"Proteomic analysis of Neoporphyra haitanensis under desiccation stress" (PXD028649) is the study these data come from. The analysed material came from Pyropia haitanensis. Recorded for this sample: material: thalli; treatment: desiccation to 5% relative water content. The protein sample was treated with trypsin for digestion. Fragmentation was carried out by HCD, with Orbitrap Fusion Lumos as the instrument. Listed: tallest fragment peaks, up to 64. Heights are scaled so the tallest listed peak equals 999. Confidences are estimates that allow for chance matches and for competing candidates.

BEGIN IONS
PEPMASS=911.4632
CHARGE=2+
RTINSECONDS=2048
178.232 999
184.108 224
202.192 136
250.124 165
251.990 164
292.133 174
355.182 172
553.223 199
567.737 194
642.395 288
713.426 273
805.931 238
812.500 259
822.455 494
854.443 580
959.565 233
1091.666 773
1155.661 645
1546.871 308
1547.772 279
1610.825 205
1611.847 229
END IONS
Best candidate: NPPDGGEPVM[Oxidation]VAPLVSAR
Chance of being right: 0.90
Runners-up: n/a
Calculated monoisotopic mass: 1820.9091 Da; Mass error: +1.5 ppm; Bonds covered: 6 of 17; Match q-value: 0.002; From protein: Uncharacterized protein (I4F81_002885, A0ACC3BQM9); Order taken from the database: P3-E7, P8-M10, P13-R18
Assigned peaks: 642.395: y6+, 713.426: y7+, 812.500: y8+, 1155.661: y11+, 1610.825: y16+, 854.443: y17++, 1091.666: y11-CH4SO+, 292.133: b3-NH3+, 184.108: a2+, 553.223: internal PPDGGE